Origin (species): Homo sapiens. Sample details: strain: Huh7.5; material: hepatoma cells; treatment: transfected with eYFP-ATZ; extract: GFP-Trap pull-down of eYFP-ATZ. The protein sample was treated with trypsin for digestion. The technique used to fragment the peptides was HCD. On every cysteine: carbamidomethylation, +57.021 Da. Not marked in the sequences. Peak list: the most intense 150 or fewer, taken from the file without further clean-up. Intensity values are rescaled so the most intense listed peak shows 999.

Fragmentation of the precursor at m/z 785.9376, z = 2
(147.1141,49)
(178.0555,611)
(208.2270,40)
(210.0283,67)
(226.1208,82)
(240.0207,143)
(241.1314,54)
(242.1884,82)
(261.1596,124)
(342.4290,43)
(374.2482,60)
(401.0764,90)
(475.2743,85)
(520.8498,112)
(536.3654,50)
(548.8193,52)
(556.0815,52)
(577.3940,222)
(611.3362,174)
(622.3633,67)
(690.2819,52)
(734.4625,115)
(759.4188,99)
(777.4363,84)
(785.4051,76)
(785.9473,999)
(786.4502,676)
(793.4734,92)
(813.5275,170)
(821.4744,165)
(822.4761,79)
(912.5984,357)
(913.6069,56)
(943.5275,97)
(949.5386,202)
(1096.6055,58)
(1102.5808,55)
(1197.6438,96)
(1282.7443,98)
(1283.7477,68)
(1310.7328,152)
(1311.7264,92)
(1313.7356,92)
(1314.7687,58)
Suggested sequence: TRPAANPIQFTLNK - almost certain
Modifications: none
Mass error: -1.3 ppm
Bond coverage: 8 of 13
Taxon: Homo sapiens
Marked peaks: 147.1141 [y1] | 241.1314 [b2-NH3] | 261.1596 [y2] | 374.2482 [y3] | 475.2743 [b9++] | 611.3362 [b6] | 622.3633 [y5] | 777.4363 [parent-NH3++] | 785.9473 [parent++] | 786.4502 [parent++ 13C] | 793.4734 [a8] | 821.4744 [b8] | 822.4761 [b8 13C] | 943.5275 [y8-NH3] | 949.5386 [b9] | 1096.6055 [b10] | 1197.6438 [b11] | 1282.7443 [a12] | 1283.7477 [a12 13C] | 1310.7328 [b12] | 1311.7264 [b12 13C] | 1313.7356 [y12]